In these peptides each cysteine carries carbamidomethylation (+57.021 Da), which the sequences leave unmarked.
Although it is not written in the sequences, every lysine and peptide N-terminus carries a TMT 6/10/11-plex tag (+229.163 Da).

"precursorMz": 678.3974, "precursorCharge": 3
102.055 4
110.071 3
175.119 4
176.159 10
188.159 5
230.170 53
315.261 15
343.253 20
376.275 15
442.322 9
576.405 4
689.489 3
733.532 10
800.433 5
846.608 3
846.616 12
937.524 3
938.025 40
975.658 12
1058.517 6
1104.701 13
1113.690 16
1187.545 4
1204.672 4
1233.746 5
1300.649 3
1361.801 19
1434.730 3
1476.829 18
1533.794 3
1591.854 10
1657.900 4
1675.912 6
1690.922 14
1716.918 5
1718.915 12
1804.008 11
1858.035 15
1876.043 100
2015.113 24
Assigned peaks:
m/z 230.170: intact tag
m/z 343.253: b1
m/z 1361.801: y7
m/z 1476.829: y8
m/z 315.261: a1
m/z 376.275: y1
m/z 1690.922: y10
m/z 1104.701: y5
m/z 846.616: y3
m/z 975.658: y4
m/z 1591.854: y9
m/z 733.532: y2
m/z 442.322: b2
m/z 1058.517: b7
m/z 1233.746: y6
m/z 800.433: b5
m/z 102.055: E immonium
m/z 1657.900: b10
m/z 1300.649: b9
Putative peptide: LVDDQEEEIKK
Certainty: near certain
Alternatives: none
Molecular formula: C81[13C]12H156N17[15N]3O29
Share of listed intensity explained: 47%
Bonds covered: 10 of 10
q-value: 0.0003
Organism: Nematostella vectensis
Precursor neutral mass: 2032.170 Da
Stretches of unproven order: none

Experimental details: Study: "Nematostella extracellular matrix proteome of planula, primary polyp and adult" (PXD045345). organism=Nematostella vectensis. Sample details: material: decellularized mesoglea (extracellular matrix). Enzyme used for proteolysis: trypsin. MS used: Q Exactive.